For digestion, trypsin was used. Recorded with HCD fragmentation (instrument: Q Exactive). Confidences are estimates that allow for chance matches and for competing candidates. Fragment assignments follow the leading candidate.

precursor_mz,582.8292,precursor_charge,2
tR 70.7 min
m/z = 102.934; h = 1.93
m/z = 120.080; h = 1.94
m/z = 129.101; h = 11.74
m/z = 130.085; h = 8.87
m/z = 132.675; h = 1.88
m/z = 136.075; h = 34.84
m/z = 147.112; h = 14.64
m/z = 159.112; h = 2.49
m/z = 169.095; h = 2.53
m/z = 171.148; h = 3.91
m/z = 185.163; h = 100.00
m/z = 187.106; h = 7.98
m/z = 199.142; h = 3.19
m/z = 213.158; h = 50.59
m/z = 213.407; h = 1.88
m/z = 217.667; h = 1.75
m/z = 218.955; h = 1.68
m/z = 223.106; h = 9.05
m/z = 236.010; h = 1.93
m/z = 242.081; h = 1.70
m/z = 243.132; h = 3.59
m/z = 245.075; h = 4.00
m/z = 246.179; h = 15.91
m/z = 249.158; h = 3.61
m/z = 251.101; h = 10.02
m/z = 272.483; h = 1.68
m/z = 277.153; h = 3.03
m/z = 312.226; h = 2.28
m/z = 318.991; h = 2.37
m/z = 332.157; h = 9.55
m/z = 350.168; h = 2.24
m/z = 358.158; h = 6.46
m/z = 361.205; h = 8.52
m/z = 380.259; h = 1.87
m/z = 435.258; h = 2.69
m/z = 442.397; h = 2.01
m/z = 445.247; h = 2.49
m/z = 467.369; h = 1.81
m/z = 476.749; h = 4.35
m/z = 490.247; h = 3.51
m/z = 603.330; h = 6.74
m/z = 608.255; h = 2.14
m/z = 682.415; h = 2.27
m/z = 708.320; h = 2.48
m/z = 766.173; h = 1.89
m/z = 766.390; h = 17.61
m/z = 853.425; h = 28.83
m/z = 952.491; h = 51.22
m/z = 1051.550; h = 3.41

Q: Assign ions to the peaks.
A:
a2	185.163
y8	952.491
b2	213.158
imm(Y)	136.075
y7	853.425
y6	766.390
y2	246.179
y1	147.112
y1-18	129.101
int SY	251.101
int VSY-18	332.157
int SY-28	223.106
y1-17	130.085
y3	361.205
int VS	187.106
y5	603.330
int IED	358.158
y8^2	476.749
int ED	245.075
int VV-28	171.148
int YI-28	249.158
int IE	243.132
y4	490.247
y9	1051.550
int VV	199.142
int YI	277.153
int VS-18	169.095
int VS-28	159.112
b3	312.226
int VSY	350.168

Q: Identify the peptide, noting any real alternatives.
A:
- LVVSYIEDVK, 0.99

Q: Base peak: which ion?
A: It is a2 at m/z 185.163: the first 2 residues (LV), charge 1+, minus CO.

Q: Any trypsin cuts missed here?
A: No, none.